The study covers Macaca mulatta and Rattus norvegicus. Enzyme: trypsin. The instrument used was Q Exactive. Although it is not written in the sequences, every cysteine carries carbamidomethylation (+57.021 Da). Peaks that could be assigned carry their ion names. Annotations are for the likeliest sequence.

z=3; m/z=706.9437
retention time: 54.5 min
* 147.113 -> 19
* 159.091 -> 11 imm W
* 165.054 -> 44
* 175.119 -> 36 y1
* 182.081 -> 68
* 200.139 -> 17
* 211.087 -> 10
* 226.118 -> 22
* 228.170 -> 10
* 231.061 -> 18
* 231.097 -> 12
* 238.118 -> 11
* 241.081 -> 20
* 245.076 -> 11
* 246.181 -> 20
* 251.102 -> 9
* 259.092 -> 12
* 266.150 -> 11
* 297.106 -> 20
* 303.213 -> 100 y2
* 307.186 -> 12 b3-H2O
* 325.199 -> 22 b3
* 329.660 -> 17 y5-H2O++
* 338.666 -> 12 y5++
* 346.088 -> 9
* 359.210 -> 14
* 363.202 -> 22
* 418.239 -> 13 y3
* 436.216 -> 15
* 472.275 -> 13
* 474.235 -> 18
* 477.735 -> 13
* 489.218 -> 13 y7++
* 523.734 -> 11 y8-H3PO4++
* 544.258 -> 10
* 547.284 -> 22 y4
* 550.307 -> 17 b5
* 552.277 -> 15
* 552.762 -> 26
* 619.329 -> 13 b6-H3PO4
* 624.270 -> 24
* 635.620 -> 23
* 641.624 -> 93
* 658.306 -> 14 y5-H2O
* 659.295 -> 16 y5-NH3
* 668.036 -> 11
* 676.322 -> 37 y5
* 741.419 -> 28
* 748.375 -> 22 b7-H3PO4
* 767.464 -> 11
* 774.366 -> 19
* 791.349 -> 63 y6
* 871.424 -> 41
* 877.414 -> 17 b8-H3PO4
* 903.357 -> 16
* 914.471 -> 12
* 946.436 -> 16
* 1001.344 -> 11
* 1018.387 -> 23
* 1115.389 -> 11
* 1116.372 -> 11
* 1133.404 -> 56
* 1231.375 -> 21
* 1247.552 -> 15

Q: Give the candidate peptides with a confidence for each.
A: APRPQS(+79.97)EES(+79.97)WDEEDKR [99%]